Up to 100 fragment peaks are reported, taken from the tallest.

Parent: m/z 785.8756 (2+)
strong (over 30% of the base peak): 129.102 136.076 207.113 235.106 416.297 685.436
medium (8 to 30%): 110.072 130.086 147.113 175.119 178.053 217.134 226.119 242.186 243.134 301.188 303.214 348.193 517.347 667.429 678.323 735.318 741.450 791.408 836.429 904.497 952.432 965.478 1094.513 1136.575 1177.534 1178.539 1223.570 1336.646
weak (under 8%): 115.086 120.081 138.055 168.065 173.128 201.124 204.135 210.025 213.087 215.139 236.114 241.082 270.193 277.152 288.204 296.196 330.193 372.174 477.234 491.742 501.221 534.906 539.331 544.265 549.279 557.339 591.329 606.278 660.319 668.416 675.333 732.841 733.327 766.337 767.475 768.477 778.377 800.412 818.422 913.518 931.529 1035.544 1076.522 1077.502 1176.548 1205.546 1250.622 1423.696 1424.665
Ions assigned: 147.113: y1+ | 303.214: y2+ | 416.297: y3+ | 517.347: y4+ | 685.436: y6+ | 836.429: y7+ | 965.478: y8+ | 1094.513: y9+ | 1223.570: y10+ | 1336.646: y11+ | 235.106: b2+ | 348.193: b3+ | 477.234: b4+ | 606.278: b5+ | 735.318: b6+ | 129.102: y1-H2O+ | 130.086: y1-NH3+ | 667.429: y6-H2O+ | 668.416: y6-NH3+ | 818.422: y7-H2O+ | 1077.502: y9-NH3+ | 1205.546: y10-H2O+ | 660.319: y11-NH3++ | 207.113: a2+ | 215.139: internal-TL | 243.134: internal-LE | 270.193: internal-LR | 277.152: internal-YL | 372.174: internal-LEE | 501.221: internal-LEEE | 539.331: internal-PATLR | 136.076: Imm-Y
Best match: AYLEEEC[+47.9847]PATLRK, very likely, 90%
Molecular formula: C66H107N17O25S | Calculated mass: 1569.7345 Da | Mass error: +1.4 ppm | Matched intensity: 62% | Backbone bonds with an ion: 10 of 12 | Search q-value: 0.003 | From protein: Zinc-alpha-2-glycoprotein (AZGP1, P25311) | Location: 180-192 | Species: Homo sapiens | Stretches of unproven order: A1-Y2, P8-A9

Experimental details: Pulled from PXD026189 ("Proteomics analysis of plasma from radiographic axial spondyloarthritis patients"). Organism: Homo sapiens. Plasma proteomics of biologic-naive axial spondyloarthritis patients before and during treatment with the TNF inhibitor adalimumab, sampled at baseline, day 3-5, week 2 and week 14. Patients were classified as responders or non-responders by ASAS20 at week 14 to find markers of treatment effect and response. Experimental condition: material: depleted plasma; treatment: adalimumab; clinical group: axial spondyloarthritis, non-responder. For digestion, trypsin was used. The mass spectrometer was Q Exactive HF.